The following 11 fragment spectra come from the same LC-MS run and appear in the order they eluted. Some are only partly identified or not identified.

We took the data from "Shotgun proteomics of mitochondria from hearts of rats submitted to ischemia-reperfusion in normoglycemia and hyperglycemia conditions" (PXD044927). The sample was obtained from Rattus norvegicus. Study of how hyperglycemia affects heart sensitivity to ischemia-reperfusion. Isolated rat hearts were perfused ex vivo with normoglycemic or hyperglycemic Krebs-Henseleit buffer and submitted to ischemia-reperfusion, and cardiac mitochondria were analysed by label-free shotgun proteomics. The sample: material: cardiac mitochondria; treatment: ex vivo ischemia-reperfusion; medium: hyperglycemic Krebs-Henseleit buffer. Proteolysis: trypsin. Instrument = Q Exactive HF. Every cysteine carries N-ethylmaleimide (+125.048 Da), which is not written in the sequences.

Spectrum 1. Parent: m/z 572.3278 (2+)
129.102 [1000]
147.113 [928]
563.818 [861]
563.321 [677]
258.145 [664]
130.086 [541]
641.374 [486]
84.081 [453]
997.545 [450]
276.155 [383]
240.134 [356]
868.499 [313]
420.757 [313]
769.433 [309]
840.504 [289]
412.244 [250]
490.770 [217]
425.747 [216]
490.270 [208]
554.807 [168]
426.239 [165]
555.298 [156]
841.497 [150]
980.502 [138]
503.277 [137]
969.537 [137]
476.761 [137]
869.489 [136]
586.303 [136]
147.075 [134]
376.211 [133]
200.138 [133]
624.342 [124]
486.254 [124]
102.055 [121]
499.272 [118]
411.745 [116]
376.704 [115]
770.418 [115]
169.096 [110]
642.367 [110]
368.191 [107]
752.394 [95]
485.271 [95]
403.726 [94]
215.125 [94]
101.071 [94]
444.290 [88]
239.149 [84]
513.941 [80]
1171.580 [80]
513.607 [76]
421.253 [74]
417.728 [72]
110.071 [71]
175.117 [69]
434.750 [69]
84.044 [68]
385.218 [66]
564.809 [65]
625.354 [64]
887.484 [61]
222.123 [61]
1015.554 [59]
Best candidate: QKRLDQVEK (prob. 80%) / another sequence or form (prob. 20%)
Peak assignments:
  84.044 imm. E-H2O
  84.081 imm. K-NH3
  101.071 a1
  102.055 imm. E
  129.102 y1-H2O
  130.086 y1-NH3
  147.113 y1
  239.149 b2-H2O
  240.134 b2-NH3
  258.145 y2-H2O
  276.155 y2
  376.211 b6-H2O²⁺
  376.704 b6-NH3²⁺
  385.218 b6²⁺
  425.747 b7-H2O²⁺
  426.239 b7-NH3²⁺
  434.750 b7²⁺
  485.271 y4-H2O
  486.254 y4-NH3
  490.270 b8-H2O²⁺
  490.770 b8-NH3²⁺
  499.272 b8²⁺
  503.277 y4
  563.321 precursor-H2O²⁺
  563.818 precursor-NH3²⁺
  624.342 b5-NH3
  641.374 b5
  752.394 b6-NH3
  769.433 b6
  840.504 a7
  868.499 b7
  869.489 y7-H2O
  887.484 y7
  980.502 b8-NH3
  997.545 b8

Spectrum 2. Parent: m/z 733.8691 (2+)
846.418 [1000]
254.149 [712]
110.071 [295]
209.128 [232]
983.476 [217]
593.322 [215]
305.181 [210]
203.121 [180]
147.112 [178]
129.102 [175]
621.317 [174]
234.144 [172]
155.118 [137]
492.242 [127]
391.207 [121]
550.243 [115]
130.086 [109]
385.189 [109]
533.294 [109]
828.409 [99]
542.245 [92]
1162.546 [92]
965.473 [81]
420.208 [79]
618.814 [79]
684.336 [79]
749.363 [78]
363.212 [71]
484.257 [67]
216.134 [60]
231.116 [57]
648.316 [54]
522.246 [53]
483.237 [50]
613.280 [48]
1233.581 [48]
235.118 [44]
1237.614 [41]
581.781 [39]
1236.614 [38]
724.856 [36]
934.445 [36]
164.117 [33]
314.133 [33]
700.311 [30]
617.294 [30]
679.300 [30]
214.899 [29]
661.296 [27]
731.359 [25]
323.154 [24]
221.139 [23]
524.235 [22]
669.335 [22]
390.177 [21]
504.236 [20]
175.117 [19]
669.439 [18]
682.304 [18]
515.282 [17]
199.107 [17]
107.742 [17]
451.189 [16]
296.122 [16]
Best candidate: not identified

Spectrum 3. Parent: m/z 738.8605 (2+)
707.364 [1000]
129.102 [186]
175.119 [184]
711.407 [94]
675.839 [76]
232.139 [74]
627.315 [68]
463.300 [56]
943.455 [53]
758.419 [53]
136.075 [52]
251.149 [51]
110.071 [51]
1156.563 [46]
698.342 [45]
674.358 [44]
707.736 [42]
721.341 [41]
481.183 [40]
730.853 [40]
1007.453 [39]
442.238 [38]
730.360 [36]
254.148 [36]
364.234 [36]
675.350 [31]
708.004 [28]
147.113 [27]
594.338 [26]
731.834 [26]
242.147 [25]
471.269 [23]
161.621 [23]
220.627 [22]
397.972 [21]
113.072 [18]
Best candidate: no confident match

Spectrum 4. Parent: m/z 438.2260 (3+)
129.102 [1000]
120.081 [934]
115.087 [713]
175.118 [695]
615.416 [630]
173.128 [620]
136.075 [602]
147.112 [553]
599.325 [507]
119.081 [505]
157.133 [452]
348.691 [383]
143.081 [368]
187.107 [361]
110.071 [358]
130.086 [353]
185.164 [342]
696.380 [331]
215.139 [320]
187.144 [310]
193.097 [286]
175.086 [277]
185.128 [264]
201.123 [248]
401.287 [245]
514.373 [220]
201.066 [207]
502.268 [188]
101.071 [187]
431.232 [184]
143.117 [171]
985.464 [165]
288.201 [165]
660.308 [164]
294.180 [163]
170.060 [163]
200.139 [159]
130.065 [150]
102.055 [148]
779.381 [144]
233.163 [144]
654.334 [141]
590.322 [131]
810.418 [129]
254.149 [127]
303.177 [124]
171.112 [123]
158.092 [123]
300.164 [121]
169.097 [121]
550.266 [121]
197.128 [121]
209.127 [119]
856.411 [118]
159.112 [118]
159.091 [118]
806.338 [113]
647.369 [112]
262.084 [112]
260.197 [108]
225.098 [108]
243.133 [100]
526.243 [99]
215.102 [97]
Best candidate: unidentified

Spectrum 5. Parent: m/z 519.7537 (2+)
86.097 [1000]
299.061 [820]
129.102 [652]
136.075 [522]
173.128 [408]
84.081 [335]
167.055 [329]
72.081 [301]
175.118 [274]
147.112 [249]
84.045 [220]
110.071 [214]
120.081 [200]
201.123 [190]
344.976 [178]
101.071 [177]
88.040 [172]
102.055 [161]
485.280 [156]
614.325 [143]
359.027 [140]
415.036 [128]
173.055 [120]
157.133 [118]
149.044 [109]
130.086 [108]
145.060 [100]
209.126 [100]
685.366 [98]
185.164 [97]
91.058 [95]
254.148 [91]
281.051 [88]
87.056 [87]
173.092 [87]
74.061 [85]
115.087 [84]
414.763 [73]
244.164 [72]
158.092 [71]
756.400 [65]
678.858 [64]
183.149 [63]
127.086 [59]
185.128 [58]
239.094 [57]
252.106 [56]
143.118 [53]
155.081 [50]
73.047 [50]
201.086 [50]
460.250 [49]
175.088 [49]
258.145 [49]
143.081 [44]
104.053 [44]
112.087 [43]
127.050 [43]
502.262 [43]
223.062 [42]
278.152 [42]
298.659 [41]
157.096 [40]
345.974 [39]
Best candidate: no peptide assigned

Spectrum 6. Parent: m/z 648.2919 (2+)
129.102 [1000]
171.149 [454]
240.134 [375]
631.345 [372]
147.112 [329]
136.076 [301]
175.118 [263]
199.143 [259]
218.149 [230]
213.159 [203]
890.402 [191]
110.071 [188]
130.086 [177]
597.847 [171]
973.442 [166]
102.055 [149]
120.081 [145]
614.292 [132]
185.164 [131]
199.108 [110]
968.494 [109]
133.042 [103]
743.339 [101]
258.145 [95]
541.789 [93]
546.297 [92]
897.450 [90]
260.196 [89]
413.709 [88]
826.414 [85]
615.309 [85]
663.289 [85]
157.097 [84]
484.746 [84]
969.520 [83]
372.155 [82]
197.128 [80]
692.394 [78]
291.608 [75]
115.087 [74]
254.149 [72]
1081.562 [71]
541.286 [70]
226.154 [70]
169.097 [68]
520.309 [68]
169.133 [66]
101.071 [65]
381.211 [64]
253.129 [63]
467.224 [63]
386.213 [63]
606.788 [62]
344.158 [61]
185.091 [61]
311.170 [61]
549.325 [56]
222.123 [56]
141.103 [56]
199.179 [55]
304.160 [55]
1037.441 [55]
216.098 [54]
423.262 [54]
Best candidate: unidentified

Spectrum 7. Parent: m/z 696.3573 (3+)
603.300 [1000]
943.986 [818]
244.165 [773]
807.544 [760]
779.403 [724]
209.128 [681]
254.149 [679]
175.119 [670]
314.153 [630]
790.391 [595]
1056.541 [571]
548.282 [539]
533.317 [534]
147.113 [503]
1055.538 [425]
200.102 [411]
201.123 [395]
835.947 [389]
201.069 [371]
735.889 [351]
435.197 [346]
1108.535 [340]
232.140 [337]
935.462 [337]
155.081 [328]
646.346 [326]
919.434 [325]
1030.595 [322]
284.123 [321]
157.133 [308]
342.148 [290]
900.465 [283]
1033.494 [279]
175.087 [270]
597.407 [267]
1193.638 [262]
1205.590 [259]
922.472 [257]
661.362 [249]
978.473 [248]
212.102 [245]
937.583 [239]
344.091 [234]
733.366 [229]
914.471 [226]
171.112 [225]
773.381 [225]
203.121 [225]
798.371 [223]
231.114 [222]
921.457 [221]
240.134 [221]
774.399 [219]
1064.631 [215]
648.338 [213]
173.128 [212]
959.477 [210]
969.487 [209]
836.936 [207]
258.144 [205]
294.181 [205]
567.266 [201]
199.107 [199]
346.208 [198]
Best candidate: no confident match

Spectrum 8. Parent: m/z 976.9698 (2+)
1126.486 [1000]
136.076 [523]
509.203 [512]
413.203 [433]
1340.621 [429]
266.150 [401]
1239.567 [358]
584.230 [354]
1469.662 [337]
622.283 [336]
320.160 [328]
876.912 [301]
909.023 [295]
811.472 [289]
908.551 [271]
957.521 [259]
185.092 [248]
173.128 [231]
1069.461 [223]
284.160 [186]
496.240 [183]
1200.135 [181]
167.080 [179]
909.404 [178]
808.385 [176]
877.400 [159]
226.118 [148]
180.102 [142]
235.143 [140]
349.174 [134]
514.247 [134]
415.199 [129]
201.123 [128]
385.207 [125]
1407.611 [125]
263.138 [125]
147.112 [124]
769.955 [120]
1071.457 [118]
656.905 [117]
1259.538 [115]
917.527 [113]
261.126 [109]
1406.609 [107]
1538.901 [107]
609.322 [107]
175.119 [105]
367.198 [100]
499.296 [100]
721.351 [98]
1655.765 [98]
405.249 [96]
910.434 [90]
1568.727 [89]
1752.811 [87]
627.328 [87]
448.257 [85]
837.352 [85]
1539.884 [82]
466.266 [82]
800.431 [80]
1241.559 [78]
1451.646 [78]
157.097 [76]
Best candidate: TVSPEGYSERSDVNEKR (prob. 45%) / another sequence or form (prob. 55%)
Peak assignments:
  136.076 imm. Y
  173.128 a2
  175.119 y1
  201.123 b2
  367.198 b4-H2O
  385.207 b4
  496.240 b5-H2O
  514.247 b5
  876.912 y15²⁺
  1568.727 y13
  1752.811 y15

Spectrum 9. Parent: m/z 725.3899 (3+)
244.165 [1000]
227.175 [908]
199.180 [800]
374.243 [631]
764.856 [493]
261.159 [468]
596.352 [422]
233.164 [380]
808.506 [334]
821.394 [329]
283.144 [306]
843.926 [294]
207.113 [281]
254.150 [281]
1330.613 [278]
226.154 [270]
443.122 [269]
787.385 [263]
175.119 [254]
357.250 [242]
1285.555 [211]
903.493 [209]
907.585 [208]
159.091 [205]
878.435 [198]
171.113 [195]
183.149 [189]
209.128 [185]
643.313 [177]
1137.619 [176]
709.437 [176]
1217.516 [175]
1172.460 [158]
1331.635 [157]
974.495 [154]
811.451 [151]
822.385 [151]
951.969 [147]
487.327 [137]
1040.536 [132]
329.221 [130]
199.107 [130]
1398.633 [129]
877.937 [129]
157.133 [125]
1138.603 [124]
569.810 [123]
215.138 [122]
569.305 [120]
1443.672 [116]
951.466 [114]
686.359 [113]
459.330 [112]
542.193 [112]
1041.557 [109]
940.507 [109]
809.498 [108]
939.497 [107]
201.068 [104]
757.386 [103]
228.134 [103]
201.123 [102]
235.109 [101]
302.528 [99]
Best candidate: unidentified

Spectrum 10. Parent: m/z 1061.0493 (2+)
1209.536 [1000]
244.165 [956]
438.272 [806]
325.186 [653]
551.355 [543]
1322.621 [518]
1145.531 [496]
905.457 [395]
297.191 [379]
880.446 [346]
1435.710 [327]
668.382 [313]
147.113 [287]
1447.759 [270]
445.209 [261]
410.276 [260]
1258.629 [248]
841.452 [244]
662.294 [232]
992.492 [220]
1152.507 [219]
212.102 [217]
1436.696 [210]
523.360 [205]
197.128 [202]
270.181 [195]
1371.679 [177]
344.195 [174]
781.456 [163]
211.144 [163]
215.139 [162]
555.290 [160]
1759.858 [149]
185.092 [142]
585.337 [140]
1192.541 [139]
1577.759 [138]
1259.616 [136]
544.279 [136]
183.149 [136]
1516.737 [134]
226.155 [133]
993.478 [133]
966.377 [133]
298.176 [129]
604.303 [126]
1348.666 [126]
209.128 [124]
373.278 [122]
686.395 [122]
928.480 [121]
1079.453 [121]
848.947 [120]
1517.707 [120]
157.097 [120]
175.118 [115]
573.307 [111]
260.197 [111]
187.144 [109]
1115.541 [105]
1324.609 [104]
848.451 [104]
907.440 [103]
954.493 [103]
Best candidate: unidentified

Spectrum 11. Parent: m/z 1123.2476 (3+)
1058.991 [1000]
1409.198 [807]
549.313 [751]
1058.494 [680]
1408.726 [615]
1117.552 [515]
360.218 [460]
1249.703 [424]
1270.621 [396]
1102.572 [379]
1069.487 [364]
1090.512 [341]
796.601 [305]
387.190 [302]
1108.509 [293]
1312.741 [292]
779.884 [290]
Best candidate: unknown